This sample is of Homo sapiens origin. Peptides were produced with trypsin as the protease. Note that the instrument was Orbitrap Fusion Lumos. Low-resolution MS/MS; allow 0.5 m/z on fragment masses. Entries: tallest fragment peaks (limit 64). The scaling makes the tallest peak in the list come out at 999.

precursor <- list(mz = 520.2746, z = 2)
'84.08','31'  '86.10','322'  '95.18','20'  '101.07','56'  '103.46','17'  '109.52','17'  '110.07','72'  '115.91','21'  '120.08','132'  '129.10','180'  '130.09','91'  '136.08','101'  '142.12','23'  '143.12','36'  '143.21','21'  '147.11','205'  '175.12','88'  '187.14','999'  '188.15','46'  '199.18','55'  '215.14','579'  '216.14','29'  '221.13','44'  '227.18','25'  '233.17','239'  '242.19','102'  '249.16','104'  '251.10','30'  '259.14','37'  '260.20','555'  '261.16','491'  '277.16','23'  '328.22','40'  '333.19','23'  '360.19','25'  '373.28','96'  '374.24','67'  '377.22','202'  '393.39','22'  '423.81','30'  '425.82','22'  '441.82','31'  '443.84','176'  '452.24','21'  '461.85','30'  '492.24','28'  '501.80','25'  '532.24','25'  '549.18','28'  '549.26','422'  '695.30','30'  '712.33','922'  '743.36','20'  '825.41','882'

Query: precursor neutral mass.
1038.535 Da, found by subtracting 1.00728 from the m/z and multiplying the difference by 2.

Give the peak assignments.
86.10 → imm L/I
110.07 → imm H
120.08 → y1
187.14 → a2
215.14 → b2
249.16 → y2
328.22 → b3
360.19 → y4-NH3
377.22 → y4
712.33 → y7
825.41 → y8

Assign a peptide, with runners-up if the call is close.
* DVIVVHAGET | 95%